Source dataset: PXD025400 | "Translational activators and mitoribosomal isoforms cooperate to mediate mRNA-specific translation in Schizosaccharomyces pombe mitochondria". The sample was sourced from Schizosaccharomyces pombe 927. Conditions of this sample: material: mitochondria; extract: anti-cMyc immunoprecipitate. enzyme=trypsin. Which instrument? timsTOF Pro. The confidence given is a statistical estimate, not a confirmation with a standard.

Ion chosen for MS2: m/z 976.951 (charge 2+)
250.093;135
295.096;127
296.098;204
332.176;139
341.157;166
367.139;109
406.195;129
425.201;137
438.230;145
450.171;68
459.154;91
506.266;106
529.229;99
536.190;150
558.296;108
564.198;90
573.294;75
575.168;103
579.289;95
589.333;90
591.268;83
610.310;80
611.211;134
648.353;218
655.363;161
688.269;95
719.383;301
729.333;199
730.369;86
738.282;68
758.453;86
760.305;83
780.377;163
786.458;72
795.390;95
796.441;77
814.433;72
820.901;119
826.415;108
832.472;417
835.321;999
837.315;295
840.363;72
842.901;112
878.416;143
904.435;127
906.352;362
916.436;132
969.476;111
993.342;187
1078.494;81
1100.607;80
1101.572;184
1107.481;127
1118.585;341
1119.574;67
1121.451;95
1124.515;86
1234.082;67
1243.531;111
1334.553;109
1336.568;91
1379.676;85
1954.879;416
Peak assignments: 295.096 [y2 +M[Oxidation]E], 835.321 [y8], 906.352 [y9 +A], 1121.451 [y11 +QS], 719.383 [b7], 832.472 [b8 +L], 1118.585 [b11 +QSA], 814.433 [b8-H2O], 1101.572 [b11-NH3], 820.901 [b17-H2O 2+]
Best match: KGASVEFLQSAPGADEAM[Oxidation]E
Reliability: good
Theoretical neutral mass: 1951.8833 Da | Matched intensity: 32% | Bonds covered: 5 of 18 | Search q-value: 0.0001 | Source protein: Ribosome assembly factor mrt4 (mrt4, Q9USZ6) | Protein's organism: Schizosaccharomyces pombe | Precursor neutral mass: 1951.887 Da